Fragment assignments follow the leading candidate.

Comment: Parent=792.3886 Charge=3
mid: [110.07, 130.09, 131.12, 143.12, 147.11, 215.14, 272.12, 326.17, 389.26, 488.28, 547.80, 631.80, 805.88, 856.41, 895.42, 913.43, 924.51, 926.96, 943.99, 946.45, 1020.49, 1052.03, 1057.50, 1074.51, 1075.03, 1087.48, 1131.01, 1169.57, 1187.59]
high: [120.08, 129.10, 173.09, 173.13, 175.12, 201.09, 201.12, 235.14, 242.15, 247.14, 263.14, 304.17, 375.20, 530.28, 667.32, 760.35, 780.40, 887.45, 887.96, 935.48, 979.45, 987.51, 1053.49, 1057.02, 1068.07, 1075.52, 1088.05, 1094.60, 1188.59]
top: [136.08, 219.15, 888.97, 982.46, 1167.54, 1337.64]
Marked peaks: 147.11 y1+ +K | 375.20 y3+ +NN | 488.28 y4+ +L | 946.45 y8+ | 1074.51 y9+ +Q | 1187.59 y10+ +L | 935.48 y16++ | 1057.02 y18++ +DQ | 263.14 b2+ +VY | 1020.49 b8+ | 129.10 y1-H2O+ | 130.09 y1-NH3+ | 926.96 y16-NH3++ | 235.14 a2+ | 120.08 imm. F | 136.08 imm. Y | 1188.59 y10+ isotope
Call: VYDQPFRNPALQEEEALNNK - 0.90
Share of listed intensity explained: 24%
Backbone bonds with an ion: 9 of 19
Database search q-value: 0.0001
From protein: CST complex subunit STN1 (Stn1, Q8K2X3)
Residues: 187-206
Protein's organism: Mus musculus
Order taken from the database: V1-Y2, D3-Q4, P5-N8, P9-A10, E13-A16

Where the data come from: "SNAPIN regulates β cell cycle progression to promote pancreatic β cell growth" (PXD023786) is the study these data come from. Sampled organism(s): Mus musculus. Sample conditions: strain: Min6; material: pancreatic beta cell line cells; treatment: anti-Flag pull-down; extract: Flag immunoprecipitation eluate. The protease used was trypsin. Mass spectrometer: Orbitrap Fusion Lumos. Fragmentation method: HCD.